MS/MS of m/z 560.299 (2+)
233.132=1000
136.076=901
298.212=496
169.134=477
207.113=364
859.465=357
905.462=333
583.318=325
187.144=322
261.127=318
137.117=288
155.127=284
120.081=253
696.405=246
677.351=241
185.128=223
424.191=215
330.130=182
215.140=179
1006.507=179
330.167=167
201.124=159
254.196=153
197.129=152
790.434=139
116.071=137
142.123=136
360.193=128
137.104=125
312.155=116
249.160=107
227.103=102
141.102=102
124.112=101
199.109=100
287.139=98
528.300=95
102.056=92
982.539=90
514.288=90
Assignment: ITDLYTDLR[Label:13C(6)15N(4)] - 0.99
Share of listed intensity explained: 37%
Cleavages seen: 7 of 8
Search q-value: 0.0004
Precursor neutral mass: 1118.583 Da
Interpreted peaks:
136.076 Y immonium
298.212 y2
905.462 y7
187.144 a2
677.351 y5
185.128 y1
215.140 b2
1006.507 y8
330.167 b3
197.129 b2-H2O
790.434 y6
312.155 b3-H2O
514.288 y4

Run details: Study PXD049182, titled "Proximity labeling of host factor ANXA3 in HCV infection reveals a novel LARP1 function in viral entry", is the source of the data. Sample conditions: organism: Homo sapiens; hepatitis C virus; strain: Huh7.5; material: cell lysate streptavidin pull-down; extract: biotinylated proteins, streptavidin enrichment, in-gel trypsin digest. Proteolytic enzyme: trypsin. The spectra come from Q Exactive, and fragmentation was by HCD.